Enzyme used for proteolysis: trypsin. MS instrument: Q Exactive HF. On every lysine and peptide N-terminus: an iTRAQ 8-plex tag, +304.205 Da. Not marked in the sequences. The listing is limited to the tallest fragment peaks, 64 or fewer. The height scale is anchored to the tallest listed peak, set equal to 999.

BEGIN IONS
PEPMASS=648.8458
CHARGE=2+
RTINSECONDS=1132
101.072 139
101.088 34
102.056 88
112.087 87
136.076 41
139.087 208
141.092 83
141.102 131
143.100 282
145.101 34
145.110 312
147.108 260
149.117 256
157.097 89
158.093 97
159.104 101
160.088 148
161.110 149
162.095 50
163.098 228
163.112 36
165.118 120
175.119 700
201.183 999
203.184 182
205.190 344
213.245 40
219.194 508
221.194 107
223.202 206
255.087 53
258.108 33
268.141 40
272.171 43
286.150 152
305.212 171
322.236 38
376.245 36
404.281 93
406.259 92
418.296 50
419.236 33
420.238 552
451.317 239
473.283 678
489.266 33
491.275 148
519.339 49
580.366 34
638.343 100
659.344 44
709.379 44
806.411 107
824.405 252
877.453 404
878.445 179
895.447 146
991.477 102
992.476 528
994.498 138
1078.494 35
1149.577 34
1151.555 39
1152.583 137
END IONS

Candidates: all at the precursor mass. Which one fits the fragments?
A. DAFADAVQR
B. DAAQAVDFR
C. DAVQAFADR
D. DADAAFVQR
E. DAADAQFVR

A: DAFADAVQR. How many b and y ions does each candidate match? 11 for A, 5 for B, 5 for C, 7 for D and 5 for E.

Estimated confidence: very strong
Annotated peaks:
101.072  Q immonium
112.087  R-NH3 immonium
158.093  y1-NH3
175.119  y1
258.108  int ADA
286.150  y2-NH3
305.212  intact tag
420.238  b1
473.283  y4
491.275  b2
638.343  b3
659.344  y6
709.379  b4
806.411  y7
824.405  b5
877.453  y8
895.447  b6